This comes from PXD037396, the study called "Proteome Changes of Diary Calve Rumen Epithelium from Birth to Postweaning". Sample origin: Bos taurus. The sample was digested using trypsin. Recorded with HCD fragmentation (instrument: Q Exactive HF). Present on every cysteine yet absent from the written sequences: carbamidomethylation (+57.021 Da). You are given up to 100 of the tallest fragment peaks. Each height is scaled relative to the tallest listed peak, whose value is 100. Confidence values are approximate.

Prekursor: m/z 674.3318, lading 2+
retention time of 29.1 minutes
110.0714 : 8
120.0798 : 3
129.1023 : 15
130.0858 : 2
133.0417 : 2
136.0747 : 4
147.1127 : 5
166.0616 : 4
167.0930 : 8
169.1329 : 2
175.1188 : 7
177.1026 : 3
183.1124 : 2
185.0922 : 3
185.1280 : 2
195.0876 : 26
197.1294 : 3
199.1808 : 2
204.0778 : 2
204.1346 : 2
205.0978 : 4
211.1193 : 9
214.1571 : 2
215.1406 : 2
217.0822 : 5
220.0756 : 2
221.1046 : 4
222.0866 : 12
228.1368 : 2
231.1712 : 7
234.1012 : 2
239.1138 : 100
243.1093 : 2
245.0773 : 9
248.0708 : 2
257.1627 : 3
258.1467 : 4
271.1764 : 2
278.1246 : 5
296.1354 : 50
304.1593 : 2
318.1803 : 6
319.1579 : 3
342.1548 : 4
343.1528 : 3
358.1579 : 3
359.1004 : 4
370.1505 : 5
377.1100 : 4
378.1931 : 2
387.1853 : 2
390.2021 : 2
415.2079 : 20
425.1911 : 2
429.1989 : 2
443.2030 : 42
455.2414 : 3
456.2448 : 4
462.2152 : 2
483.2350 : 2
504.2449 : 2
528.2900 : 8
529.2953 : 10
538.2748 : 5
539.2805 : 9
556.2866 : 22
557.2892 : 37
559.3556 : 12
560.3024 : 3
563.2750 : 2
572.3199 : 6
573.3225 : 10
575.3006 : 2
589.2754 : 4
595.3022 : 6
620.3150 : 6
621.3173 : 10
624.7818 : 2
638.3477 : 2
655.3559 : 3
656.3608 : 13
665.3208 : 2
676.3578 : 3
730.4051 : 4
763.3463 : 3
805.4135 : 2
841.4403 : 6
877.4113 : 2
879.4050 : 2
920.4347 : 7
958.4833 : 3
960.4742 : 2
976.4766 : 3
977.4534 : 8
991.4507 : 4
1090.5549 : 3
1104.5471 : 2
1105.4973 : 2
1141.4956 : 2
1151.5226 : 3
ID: CSELQGIGLNEK, probability 90%
Modified residues: only the fixed ones
Formula: C55H94N16O21S
Calculated monoisotopic mass: 1346.6500 Da
Error: -0.7 ppm
Bonds covered: 6 of 11
Neutral mass: 1346.649 Da
Order not shown by the fragments: C1-S2, L4-Q5, G6-I7, G8-L9, N10-E11
Matched peaks:
| m/z | ion |
|---|---|
| 129.10 | y1-H2O |
| 130.09 | y1-NH3 |
| 133.04 | a1 |
| 147.11 | y1 |
| 220.08 | a2 |
| 248.07 | b2 |
| 258.15 | y2-H2O |
| 359.10 | b3-H2O |
| 377.11 | b3 |
| 390.20 | y3 |
| 560.30 | y5 |
| 656.36 | y6-NH3 |
| 665.32 | parent-H2O^2 |
| 730.41 | y7 |
| 841.44 | y8-NH3 |
| 958.48 | b9 |
Further peaks fit a co-eluting peptide: DELADEIANSSGK, 2+, precursor 674.81. Ions: y2 204.13, b2 245.08, b3 358.16, b4 429.20, y6 563.28, y7 676.36, y9 920.43, y11 1104.55